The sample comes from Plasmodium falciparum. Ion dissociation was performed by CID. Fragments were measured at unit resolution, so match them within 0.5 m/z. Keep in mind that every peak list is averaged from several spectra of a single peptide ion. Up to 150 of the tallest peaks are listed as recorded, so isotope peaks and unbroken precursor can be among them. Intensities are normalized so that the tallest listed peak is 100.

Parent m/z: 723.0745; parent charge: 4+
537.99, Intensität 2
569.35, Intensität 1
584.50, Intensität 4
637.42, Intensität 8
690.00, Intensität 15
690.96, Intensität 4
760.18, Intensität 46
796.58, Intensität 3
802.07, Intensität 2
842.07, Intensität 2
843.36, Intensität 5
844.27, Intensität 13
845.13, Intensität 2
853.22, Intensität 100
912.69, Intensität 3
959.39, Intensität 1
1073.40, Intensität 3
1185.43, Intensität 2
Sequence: S(+79.97)DHEMYDNIDAGASQTYPVQAGAIKK
Assignment confidence: 45%
Alternatives: SDHEMY(+79.97)DNIDAGASQTYPVQAGAIKK, probability 10%
Annotated peaks (first sequence):
y10++	537.99
y15++	760.18
y17++	853.22
b6	843.36
b9	1185.43
y6-H2O	569.35
y8-H2O	796.58
y17-H2O++	844.27
b11-H3PO4++	637.42